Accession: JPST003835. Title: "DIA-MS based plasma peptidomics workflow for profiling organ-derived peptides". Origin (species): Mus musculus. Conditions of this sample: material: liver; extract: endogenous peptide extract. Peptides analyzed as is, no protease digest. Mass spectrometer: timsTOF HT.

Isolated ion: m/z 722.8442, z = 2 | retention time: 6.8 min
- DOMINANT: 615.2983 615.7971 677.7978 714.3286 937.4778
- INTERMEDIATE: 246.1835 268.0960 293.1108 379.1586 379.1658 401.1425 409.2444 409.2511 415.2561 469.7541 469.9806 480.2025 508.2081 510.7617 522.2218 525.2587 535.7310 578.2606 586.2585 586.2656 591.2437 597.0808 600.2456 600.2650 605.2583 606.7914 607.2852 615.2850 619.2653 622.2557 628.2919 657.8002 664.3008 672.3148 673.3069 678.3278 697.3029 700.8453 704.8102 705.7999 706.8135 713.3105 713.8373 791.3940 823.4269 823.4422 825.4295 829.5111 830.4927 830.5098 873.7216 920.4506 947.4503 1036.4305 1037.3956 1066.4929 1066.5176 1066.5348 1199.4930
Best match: TNYENGKNDYVK
Probability correct: 0.99
Runners-up: none close
Molecular formula: C62H93N17O23
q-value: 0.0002
Taxon: Mus musculus
Measured neutral mass: 1443.674 Da
Peak identities: 246.1835 -> y2+; 409.2444 -> y3+; 823.4269 -> y7+; 937.4778 -> y8+; 1066.5176 -> y9+; 615.2983 -> y10++; 672.3148 -> y11++; 379.1586 -> b3+; 508.2081 -> b4+; 622.2557 -> b5+; 1036.4305 -> b9+; 1199.4930 -> b10+; 600.2456 -> b10++; 920.4506 -> y8-NH3+; 525.2587 -> y9-NH3++; 606.7914 -> y10-NH3++; 591.2437 -> b10-H2O++; 713.8373 -> p-H2O++; 714.3286 -> p-NH3++; 615.7971 -> y10++ M+1